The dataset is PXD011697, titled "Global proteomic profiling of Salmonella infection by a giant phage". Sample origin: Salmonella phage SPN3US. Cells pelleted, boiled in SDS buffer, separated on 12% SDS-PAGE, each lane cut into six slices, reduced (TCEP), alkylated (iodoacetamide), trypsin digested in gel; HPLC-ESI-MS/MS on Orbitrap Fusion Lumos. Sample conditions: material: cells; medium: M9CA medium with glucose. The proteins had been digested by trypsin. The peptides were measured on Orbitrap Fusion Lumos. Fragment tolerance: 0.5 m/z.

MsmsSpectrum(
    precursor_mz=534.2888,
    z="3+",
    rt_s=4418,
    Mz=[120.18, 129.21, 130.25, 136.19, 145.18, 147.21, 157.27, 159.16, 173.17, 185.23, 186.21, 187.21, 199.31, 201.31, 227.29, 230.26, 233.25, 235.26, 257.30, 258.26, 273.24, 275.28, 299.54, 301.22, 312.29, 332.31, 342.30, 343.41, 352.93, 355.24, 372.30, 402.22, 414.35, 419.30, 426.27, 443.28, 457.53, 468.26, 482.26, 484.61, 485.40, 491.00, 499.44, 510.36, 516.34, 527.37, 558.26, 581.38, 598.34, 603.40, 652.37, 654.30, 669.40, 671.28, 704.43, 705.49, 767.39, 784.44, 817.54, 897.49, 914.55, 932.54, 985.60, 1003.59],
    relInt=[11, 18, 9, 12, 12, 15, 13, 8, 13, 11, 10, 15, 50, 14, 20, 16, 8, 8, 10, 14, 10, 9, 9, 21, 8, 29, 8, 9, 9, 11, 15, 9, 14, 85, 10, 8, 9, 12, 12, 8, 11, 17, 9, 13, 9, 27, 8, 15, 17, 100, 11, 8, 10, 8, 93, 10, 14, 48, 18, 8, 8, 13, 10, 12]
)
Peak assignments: 147.21: y(1); 275.28: y(2); 332.31: y(3); 419.30: y(4); 603.40: y(6); 704.43: y(7); 352.93: y(7)++; 817.54: y(8); 932.54: y(9); 1003.59: y(10); 227.29: b(2); 342.30: b(3); 527.37: b(5); 598.34: b(6); 669.40: b(7); 784.44: b(8); 897.49: b(9); 402.22: y(4)-NH3; 510.36: b(5)-NH3; 581.38: b(6)-NH3; 652.37: b(7)-NH3; 491.00: b(10)-H2O++; 199.31: a(2); 705.49: y(7) iso1
Candidate sequences:
- LLDNAAADLTAISGQK (confidence 99%)
Formula: C68H117N19O25
Cleavages seen: 12 of 15
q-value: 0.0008
Stretches of unproven order: N4-A5, A11-I12